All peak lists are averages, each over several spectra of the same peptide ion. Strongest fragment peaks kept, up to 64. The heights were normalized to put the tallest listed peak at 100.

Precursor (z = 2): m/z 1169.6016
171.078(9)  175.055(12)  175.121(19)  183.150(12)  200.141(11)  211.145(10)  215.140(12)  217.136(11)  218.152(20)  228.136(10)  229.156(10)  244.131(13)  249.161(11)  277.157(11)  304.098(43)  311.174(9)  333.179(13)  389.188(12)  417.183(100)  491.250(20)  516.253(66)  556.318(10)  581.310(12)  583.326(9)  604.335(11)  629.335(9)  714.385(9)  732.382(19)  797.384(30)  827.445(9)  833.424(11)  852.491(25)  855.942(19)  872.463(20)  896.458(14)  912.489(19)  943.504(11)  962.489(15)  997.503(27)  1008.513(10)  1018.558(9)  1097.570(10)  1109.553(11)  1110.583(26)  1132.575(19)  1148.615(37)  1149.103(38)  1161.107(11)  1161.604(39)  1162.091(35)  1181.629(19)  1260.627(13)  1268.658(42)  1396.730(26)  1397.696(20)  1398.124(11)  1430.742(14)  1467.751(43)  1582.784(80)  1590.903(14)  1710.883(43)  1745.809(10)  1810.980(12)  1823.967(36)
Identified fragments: y1 175.12 | y5 581.31 | y7 797.38 | y16²⁺ 855.94 | y8 896.46 | y17²⁺ 912.49 | y9 997.50 | y19²⁺ 1018.56 | y10 1110.58 | p-NH3²⁺ 1161.11 | y11 1181.63 | y12 1268.66 | y13 1396.73 | y14 1467.75 | y15 1582.78 | y16 1710.88 | y17 1823.97
Leading candidate: (+42.01)-MELVLKDAQSALTVSETTFGR
Probability: 99%
Theoretical neutral mass: 2337.1886 Da; Matched intensity: 36%; Protein's organism: Escherichia coli

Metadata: Derived from Escherichia coli. Fragmentation: HCD.